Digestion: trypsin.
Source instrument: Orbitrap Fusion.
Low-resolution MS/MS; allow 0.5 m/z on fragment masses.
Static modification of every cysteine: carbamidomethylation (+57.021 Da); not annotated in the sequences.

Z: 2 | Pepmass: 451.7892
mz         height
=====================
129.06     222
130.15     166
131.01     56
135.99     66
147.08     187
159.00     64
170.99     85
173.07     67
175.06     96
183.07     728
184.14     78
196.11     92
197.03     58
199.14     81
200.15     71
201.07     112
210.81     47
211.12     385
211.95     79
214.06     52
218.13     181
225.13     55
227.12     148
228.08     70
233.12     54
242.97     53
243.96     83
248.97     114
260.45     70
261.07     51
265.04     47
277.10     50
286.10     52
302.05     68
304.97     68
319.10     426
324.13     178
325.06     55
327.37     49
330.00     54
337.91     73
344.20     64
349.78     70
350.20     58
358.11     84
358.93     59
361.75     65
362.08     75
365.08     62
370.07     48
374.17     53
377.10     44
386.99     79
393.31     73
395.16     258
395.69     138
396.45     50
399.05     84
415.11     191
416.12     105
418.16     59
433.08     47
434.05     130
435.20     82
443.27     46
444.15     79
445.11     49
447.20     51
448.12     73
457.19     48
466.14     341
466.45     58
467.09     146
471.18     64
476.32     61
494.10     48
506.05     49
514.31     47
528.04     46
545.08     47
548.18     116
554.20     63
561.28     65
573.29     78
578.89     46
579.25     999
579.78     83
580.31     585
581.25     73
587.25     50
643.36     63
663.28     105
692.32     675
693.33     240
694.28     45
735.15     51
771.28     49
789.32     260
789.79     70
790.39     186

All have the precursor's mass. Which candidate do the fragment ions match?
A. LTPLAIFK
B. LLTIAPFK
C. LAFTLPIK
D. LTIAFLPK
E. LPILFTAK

Candidate E.

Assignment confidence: secure
Peak annotations:
579.25  y5
183.07  a2
692.32  y6
319.10  y3
211.12  b2
466.14  y4
789.32  y7
395.16  y7²⁺
693.33  y6+i
129.06  y1-H2O
147.08  y1
218.13  y2
324.13  b3
201.07  y2-NH3
448.12  y4-H2O
302.05  y3-NH3
561.28  y5-H2O